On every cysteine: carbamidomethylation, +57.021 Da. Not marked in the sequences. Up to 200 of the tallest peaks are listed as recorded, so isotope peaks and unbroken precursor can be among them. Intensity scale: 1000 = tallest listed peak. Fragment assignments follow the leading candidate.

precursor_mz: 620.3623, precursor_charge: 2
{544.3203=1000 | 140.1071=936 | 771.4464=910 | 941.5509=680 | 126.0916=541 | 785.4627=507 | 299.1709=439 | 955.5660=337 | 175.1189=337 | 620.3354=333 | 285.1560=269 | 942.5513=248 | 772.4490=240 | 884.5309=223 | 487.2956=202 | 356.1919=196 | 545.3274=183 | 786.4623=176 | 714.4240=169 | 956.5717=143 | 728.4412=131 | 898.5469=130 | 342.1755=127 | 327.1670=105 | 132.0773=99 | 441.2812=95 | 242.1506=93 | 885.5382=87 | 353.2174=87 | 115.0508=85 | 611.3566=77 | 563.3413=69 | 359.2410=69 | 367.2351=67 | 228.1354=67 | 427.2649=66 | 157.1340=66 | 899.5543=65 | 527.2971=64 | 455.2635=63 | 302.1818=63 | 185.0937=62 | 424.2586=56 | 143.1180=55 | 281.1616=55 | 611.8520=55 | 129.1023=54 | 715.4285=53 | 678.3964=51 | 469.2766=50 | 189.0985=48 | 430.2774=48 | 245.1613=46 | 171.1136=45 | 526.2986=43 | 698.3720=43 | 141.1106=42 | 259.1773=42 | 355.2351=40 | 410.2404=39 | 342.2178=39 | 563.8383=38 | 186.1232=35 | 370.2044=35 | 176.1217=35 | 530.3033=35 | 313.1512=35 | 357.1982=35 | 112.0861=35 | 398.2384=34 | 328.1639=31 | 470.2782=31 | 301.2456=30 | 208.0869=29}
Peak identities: 175.12 y(1), 544.32 y(6), 714.42 y(8), 785.46 y(9), 884.53 y(10), 955.57 y(11), 285.16 b(3), 356.19 b(4), 455.26 b(5), 526.30 b(6), 527.30 y(6)-NH3, 678.40 b(8)-H2O, 186.12 a(2), 427.26 a(5), 611.36 parent-H2O^2+, 228.14 int AVG, 242.15 int AAV, 299.17 int AAVG, 112.09 R-NH3 immonium, 176.12 y(1) M+1, 357.20 b(4) M+1, 545.33 y(6) M+1, 715.43 y(8) M+1, 786.46 y(9) M+1, 885.54 y(10) M+1, 956.57 y(11) M+1
Putative peptide: [+43.0058]-VAAAVAAVAAVGAR
Chance of being right: 0.25
Lower-ranked matches: [+43.0058]-VAAAAVAVAAVGAR (0.10)

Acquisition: The sample was taken from Mus musculus. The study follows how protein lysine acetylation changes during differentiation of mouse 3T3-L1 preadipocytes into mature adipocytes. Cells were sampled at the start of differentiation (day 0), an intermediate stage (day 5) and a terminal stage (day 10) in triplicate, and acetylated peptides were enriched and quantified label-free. Protein cleavage by trypsin. Acquisition was done on Q Exactive HF.